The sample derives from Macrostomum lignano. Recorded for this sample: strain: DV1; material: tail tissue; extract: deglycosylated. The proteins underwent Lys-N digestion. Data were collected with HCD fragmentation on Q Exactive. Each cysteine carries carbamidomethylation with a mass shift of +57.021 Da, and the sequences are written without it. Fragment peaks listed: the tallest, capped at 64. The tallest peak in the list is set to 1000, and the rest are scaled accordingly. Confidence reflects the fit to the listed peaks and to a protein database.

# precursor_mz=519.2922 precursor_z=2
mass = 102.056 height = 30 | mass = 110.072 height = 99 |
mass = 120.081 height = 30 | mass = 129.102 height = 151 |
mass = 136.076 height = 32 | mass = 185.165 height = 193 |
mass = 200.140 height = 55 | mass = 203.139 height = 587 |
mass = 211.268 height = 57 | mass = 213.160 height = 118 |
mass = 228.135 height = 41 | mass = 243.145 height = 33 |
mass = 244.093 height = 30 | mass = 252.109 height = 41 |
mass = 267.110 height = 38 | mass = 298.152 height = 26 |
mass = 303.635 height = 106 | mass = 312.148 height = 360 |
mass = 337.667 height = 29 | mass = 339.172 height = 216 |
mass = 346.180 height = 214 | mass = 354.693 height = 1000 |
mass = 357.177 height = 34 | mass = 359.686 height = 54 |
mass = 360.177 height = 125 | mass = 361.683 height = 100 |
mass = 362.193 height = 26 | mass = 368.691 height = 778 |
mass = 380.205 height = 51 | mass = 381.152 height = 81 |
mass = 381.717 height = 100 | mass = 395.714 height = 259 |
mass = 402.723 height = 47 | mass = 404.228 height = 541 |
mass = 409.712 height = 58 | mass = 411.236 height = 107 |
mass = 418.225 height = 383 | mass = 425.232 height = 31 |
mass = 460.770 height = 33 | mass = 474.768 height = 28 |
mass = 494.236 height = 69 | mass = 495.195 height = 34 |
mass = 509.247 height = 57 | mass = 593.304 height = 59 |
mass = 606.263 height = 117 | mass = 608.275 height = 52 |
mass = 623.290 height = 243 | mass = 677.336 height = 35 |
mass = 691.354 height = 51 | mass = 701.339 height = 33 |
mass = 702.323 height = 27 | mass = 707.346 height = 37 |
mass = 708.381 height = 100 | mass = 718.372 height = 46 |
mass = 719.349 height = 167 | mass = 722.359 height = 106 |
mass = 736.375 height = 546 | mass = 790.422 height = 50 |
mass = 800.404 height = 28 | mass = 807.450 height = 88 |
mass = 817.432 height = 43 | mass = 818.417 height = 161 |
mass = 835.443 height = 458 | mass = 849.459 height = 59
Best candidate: KNHENIVIA (confident)
Modified residues: none | Molecular formula: C45H76N14O14 | Precursor mass error: +3.2 ppm | Share of listed intensity explained: 60% | Cleavages seen: 7 of 8 | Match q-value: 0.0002 | Stretches of unproven order: K1-N2
Annotation: y2 at 203.139 | b2 at 243.145 | b3 at 380.205 | b4 at 509.247 | b5 at 623.290 | b5++ at 312.148 | b6 at 736.375 | b6++ at 368.691 | b7 at 835.443 | b7++ at 418.225 | b8++ at 474.768 | b3-H2O at 362.193 | b5-NH3 at 606.263 | b5-NH3++ at 303.635 | b6-NH3 at 719.349 | b6-H2O++ at 359.686 | b6-NH3++ at 360.177 | b7-H2O at 817.432 | b7-NH3 at 818.417 | b7-NH3++ at 409.712 | a6 at 708.381 | a7 at 807.450 | IV-CO internal at 185.165 | NI-CO internal at 200.140 | IV internal at 213.160 | NI internal at 228.135 | EN internal at 244.093 | NH internal at 252.109 | HE internal at 267.110 | ENI internal at 357.177 | NHE internal at 381.152 | HENI internal at 494.236 | NHEN internal at 495.195 | Imm-E at 102.056 | Imm-H at 110.072